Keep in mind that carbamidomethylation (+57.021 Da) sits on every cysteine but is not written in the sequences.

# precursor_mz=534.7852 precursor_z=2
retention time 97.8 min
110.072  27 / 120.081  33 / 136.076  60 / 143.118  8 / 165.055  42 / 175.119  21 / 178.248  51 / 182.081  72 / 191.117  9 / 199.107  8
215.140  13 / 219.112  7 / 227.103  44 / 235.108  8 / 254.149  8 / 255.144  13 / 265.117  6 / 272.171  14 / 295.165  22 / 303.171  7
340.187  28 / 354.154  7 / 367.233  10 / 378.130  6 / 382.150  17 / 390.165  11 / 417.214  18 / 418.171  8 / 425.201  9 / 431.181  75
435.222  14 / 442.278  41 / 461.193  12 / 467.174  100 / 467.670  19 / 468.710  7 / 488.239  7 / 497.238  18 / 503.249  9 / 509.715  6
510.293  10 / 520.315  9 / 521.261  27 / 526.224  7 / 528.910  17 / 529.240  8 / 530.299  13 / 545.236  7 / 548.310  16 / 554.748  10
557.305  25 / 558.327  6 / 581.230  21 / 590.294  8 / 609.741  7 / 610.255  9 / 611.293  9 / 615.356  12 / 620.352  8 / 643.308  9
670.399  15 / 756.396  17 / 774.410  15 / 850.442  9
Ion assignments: y1 +Y 182.081; y2 +I 295.165; y4 +PE 521.261; b5 548.310; b7 +PE 774.410; y4-H2O 503.249; b4-H2O 367.233; b5-H2O 530.299; b7-H2O 756.396; a2 143.118; a5 520.315; internal-PEI 340.187; internal-YPE 390.165; internal-GITY 435.222; immonium Y 136.076
First choice: LGITYPEIY - tentative, 60%

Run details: Sample source (organism): Moorella thermoacetica ATCC 39073. Conditions of this sample: strain: ATCC 39073. The digest was prepared with trypsin. The instrument was Orbitrap Fusion Lumos, and the fragmentation method was HCD.